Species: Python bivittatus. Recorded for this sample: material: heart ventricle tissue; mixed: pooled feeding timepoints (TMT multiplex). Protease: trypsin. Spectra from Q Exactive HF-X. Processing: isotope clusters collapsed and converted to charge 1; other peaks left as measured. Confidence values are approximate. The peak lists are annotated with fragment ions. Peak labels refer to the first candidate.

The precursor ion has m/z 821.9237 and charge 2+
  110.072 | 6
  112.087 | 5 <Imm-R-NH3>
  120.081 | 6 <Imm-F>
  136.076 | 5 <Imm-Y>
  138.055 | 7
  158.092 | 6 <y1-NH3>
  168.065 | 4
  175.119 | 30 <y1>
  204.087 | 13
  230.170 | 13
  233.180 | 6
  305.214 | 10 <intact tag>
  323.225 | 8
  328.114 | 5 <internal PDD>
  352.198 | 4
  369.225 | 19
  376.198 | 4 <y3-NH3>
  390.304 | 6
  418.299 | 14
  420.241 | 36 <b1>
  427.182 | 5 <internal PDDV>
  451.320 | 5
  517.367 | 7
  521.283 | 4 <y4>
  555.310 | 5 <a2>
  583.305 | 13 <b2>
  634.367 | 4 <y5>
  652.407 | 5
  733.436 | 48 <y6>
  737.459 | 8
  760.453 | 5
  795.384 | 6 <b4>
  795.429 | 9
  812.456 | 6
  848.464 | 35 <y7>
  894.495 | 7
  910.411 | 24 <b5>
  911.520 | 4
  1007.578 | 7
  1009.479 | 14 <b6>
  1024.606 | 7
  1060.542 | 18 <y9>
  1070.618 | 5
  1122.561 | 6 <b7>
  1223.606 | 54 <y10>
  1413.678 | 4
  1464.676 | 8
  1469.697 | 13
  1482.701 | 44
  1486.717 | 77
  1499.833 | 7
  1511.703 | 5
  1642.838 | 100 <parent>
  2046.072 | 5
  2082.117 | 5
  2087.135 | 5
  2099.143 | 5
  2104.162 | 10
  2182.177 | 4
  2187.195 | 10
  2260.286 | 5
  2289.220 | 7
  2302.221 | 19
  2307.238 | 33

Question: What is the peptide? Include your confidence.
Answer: [TMTpro]-DYPDDVIQFAR (0.99)